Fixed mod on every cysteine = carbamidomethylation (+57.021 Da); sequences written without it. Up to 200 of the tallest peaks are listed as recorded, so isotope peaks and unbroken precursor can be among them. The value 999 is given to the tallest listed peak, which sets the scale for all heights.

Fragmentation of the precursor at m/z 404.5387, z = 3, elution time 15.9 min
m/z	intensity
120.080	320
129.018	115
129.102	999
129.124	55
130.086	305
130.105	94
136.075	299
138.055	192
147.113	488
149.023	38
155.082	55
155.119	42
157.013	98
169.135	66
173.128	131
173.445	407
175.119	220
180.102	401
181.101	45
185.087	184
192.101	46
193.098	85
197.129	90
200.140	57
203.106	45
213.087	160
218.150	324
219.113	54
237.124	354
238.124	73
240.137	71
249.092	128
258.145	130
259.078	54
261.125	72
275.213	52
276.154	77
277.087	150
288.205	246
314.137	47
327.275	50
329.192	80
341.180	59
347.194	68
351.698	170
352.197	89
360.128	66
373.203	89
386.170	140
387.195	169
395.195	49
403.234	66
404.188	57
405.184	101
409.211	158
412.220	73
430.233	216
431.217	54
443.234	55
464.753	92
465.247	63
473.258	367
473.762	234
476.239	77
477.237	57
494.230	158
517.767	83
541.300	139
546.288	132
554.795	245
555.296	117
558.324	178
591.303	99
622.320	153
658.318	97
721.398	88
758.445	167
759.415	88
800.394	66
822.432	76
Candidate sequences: {"IM(ox)ETVKM(ox)EAK": "very high"}
Modifications: oxidation on M2 and oxidation on M7
Formula: C50H90N12O18S2
Cleavages seen: 8 of 9
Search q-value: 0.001
Order not fixed by the main ion series: I1-M2
Identified fragments: 129.102 is y1-H2O; 130.086 is y1-NH3; 130.105 is y1-H2O 13C; 147.113 is y1; 197.129 is b2-CH4SO; 200.140 is y2-H2O; 218.150 is y2; 261.125 is b2; 347.194 is y3; 476.239 is y8++; 494.230 is y4; 558.324 is y5-CH4SO; 622.320 is y5; 721.398 is y6; 758.445 is y7-CH4SO; 822.432 is y7

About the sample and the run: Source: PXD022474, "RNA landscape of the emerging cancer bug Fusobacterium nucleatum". The sample is from Fusobacterium nucleatum subsp. nucleatum ATCC 23726. Recorded for this sample: strain: ATCC 23726. Protease for the digest: trypsin. Spectra were recorded on Orbitrap Fusion using HCD fragmentation.